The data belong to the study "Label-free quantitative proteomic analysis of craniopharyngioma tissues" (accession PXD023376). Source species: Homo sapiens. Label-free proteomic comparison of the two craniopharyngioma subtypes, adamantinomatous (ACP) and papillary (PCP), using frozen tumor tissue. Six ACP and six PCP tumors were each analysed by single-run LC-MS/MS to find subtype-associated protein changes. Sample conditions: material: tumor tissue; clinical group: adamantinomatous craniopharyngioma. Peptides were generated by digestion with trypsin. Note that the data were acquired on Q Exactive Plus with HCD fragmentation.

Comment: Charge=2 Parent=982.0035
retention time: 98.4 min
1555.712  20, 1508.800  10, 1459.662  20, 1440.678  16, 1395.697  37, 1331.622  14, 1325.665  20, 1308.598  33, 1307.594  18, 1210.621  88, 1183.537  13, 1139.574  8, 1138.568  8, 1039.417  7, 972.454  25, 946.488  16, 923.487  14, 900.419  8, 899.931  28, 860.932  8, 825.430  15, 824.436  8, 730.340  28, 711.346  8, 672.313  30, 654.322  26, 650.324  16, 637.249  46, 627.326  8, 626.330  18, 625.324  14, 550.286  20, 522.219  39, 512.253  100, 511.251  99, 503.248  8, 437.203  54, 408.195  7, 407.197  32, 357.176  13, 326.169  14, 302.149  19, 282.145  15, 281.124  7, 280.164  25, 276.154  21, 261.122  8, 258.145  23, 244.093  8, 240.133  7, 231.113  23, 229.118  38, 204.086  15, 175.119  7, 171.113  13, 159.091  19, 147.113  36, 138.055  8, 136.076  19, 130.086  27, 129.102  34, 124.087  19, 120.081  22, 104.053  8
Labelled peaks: 147.113 -> y1 +K, 672.313 -> y5, 1210.621 -> y10, 1395.697 -> y12 +GQ, 1508.800 -> y13 +L, 326.169 -> b3 +EPV, 625.324 -> b6 +ELG, 129.102 -> y1-H2O, 130.086 -> y1-NH3, 437.203 -> b4-H2O, 550.286 -> b5-H2O, 899.931 -> b16-H2O^2+, 900.419 -> b16-NH3^2+
Proposed peptide: EPVELGQPNTLIC(+57.02)HIDK 90%
Modified residues: carbamidomethylation on C13; Calculated monoisotopic mass: 1961.9881 Da; Precursor error: +2.2 ppm; Intensity explained: 28%; Bond coverage: 7 of 16; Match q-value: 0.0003; Organism: Homo sapiens; Order not fixed by the main ion series: E1-V3, P8-I12, C13-D16
Probable second peptide in the scan: YPIEHGIITNWDDMEK, 2+, precursor 980.96. Ions: 261.122 -> b2, 276.154 -> y2, 407.197 -> y3, 503.248 -> b4, 522.219 -> y4, 637.249 -> y5